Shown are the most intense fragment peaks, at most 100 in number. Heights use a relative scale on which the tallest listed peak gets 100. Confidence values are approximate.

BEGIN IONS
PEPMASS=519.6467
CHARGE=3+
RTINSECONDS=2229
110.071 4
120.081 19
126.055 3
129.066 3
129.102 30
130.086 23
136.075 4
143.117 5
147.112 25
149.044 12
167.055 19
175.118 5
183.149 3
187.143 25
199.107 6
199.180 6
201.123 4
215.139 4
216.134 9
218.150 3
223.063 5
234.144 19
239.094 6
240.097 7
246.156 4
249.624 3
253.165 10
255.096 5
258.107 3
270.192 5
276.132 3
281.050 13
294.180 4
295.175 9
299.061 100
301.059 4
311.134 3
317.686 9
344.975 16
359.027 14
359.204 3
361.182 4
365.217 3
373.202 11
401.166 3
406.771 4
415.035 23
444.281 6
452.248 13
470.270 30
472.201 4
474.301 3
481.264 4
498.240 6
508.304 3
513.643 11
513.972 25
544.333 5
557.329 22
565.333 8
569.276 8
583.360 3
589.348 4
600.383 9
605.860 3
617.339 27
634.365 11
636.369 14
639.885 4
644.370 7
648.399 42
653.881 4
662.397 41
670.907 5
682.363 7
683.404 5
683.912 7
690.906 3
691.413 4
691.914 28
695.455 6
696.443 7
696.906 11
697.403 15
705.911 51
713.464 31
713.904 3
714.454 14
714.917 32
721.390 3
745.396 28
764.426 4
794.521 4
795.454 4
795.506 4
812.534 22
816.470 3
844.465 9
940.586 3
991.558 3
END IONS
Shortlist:
1. IRAEFQVLRPISK: firm, 99%
Modified residues: none
Calculated monoisotopic mass: 1555.9198 Da
Precursor error: -1.0 ppm
Bonds covered: 10 of 12
From protein: ATP-dependent RNA helicase homolog DQX1 (DQX1, Q8TE96)
Neutral mass: 1555.918 Da
Order taken from the database: I1-R2, A3-E4
Fragment matches:
147.11 y1 +K
234.14 y2 +S
444.28 y4 +PI
600.38 y5 +R
713.46 y6 +L
812.53 y7 +V
406.77 y7²⁺
940.59 y8 +Q
544.33 y9²⁺ +F
644.37 y11²⁺ +AE
270.19 b2 +IR
470.27 b4 +AE
617.34 b5 +F
745.40 b6 +Q
373.20 b6²⁺
844.47 b7 +V
557.33 b9²⁺ +LR
605.86 b10²⁺ +P
662.40 b11²⁺ +I
705.91 b12²⁺ +S
129.10 y1-H2O
130.09 y1-NH3
216.13 y2-H2O
583.36 y5-NH3
695.46 y6-H2O
696.44 y6-NH3
794.52 y7-H2O
795.51 y7-NH3
713.90 y12-NH3²⁺
253.17 b2-NH3
653.88 b11-NH3²⁺
696.91 b12-H2O²⁺
697.40 b12-NH3²⁺
589.35 a5
816.47 a7
513.64 parent-H2O³⁺
513.97 parent-NH3³⁺
201.12 internal IS
276.13 internal FQ
120.08 imm(F)

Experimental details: The biological material was derived from Homo sapiens. The proteins had been digested by trypsin. Fragmented using HCD.